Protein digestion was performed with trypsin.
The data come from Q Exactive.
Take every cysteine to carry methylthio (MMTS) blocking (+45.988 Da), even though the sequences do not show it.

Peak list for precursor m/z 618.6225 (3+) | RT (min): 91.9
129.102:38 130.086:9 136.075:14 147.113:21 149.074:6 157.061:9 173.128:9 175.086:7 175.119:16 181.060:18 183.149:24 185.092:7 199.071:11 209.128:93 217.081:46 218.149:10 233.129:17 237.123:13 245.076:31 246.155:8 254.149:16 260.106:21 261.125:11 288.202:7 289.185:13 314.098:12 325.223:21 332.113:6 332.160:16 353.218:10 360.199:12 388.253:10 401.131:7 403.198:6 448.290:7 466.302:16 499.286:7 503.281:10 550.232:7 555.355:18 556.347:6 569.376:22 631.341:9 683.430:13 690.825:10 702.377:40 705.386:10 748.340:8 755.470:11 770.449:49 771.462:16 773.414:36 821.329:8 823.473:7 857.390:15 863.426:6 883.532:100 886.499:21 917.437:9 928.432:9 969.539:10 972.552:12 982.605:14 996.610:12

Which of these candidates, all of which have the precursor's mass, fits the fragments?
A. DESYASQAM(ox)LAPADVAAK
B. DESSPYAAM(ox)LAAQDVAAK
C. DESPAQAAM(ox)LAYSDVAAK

Candidate B, DESSPYAAM(ox)LAAQDVAAK.

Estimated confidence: near certain, 99%
Matched peaks: y1 = 147.113, y2 = 218.149, y3 = 289.185, y4 = 388.253, y5 = 503.281, y6 = 631.341, y7 = 702.377, y8 = 773.414, y9 = 886.499, b2 = 245.076, b3 = 332.113, b8 = 821.329, y1-H2O = 129.102, y1-NH3 = 130.086, y10-CH4SO = 969.539, b3-H2O = 314.098, b4-H2O = 401.131, a2 = 217.081, int PYA = 332.160, int PYAA = 403.198, int PYAAM(ox) = 550.232, immonium Y = 136.075